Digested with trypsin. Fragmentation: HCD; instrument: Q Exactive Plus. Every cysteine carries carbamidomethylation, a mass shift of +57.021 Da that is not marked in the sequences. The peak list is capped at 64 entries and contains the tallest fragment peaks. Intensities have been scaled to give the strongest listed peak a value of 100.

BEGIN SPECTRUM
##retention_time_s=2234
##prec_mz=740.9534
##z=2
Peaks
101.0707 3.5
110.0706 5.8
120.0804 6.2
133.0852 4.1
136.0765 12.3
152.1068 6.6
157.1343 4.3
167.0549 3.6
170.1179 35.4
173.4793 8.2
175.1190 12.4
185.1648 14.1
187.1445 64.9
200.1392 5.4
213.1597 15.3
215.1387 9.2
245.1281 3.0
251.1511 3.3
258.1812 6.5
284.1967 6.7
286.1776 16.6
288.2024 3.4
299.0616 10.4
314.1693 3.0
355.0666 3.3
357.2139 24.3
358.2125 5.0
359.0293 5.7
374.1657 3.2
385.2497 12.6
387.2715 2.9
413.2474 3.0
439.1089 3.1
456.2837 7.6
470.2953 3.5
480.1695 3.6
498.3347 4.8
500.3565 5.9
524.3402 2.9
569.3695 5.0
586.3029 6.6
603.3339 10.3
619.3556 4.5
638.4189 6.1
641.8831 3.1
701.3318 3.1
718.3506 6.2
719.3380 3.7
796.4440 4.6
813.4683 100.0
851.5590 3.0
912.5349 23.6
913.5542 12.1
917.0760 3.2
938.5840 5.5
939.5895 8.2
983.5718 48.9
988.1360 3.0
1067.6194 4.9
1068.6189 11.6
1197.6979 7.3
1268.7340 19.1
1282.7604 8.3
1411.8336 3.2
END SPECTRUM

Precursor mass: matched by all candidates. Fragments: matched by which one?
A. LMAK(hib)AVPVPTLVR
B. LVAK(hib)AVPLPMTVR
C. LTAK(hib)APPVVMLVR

(B)
Matched b and y ions stand at 3 for A, 11 for B and 4 for C.

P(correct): 90%
Peaks accounted for:
mz,ion
175.1190,y(1)
185.1648,a(2)
213.1597,b(2)
258.1812,int(AK(hib)-CO)
284.1967,b(3)
286.1776,int(AK(hib))
357.2139,int(AK(hib)A)
358.2125,y(3)-NH3
456.2837,int(VAK(hib)A)
498.3347,b(4)
569.3695,b(5)
586.3029,y(5)-NH3
603.3339,y(5)
796.4440,y(7)-NH3
813.4683,y(7)
912.5349,y(8)
983.5718,y(9)
1197.6979,y(10)
1268.7340,y(11)